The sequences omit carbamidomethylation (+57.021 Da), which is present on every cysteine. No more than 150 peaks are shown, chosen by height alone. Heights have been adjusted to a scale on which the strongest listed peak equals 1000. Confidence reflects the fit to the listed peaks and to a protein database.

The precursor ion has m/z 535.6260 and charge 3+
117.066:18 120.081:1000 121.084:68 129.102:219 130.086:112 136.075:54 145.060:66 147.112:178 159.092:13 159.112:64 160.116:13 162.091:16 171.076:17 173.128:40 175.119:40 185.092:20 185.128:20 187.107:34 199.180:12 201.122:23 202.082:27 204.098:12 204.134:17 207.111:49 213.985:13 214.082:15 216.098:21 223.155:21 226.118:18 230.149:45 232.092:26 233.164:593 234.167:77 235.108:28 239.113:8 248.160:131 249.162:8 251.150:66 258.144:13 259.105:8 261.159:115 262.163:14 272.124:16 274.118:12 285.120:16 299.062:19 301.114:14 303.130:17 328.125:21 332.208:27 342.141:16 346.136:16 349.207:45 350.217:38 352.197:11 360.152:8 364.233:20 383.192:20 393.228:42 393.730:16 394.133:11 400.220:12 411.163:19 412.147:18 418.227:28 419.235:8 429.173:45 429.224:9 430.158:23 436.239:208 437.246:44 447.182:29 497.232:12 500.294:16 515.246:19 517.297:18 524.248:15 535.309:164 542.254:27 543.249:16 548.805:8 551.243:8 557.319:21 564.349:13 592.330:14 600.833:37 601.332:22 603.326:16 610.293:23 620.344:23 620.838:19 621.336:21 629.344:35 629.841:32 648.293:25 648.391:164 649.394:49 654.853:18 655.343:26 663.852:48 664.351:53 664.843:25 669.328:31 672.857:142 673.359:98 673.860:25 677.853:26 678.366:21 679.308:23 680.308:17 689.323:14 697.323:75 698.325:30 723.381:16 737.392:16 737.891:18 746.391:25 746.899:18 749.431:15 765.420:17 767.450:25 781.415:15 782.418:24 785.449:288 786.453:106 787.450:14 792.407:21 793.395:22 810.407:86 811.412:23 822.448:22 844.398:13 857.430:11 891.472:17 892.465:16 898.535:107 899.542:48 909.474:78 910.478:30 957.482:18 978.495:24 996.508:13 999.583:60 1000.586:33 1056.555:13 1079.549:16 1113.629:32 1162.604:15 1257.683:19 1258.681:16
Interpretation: LFSGSNTLHLVSTTK, probability 99%
PTMs: none; Chemical formula: C71H117N19O23; Calculated monoisotopic mass: 1603.8570 Da; Precursor error: -0.5 ppm; Matched intensity: 73%; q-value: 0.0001; Precursor neutral mass: 1603.856 Da
Ions assigned:
- SG-CO internal, 117.07
- imm F, 120.08
- imm F M+1, 121.08
- y1-H2O, 129.10
- y1-NH3, 130.09
- SG internal, 145.06
- y1, 147.11
- VS-CO internal, 159.11
- VS-CO internal M+1, 160.12
- VS internal, 187.11
- SN internal, 202.08
- FS-CO internal, 207.11
- SGS-H2O internal, 214.08
- NT internal, 216.10
- LH-CO internal, 223.16
- y2-H2O, 230.15
- SGS internal, 232.09
- a2, 233.16
- a2 M+1, 234.17
- FS internal, 235.11
- y2, 248.16
- y2 M+1, 249.16
- LH internal, 251.15
- GSN internal, 259.11
- b2, 261.16
- b2 M+1, 262.16
- SNT-H2O internal, 285.12
- SNT internal, 303.13
- SGSN internal, 346.14
- y3, 349.21
- HLV internal, 350.22
- TLH internal, 352.20
- GSNT internal, 360.15
- LHL internal, 364.23
- y7++, 393.23
- y7++ M+1, 393.73
- y4-H2O, 418.23
- y4, 436.24
- HLVS internal, 437.25
- y9++, 500.29
- y5-H2O, 517.30
- y10-NH3++, 548.81
- y10++, 557.32
- y11++, 600.83
- y11++ M+1, 601.33
- y12++, 629.34
- y12++ M+1, 629.84
- y6, 648.39
- y6 M+1, 649.39
- y13-H2O++, 663.85
- y13-NH3++, 664.35
- y13++, 672.86
- y13++ M+1, 673.36
- y13++ M+2, 673.86
- b7-H2O, 689.32
- y14-H2O++, 737.39
- y14-H2O++ M+1, 737.89
- y14++, 746.39
- y14++ M+1, 746.90
- y7, 785.45
- y7 M+1, 786.45
- y7 M+2, 787.45
- y8, 898.54
- y8 M+1, 899.54
- b9, 957.48
- y9, 999.58
- y9 M+1, 1000.59
- y10, 1113.63
- y12, 1257.68
- y12 M+1, 1258.68

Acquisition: enzyme=trypsin.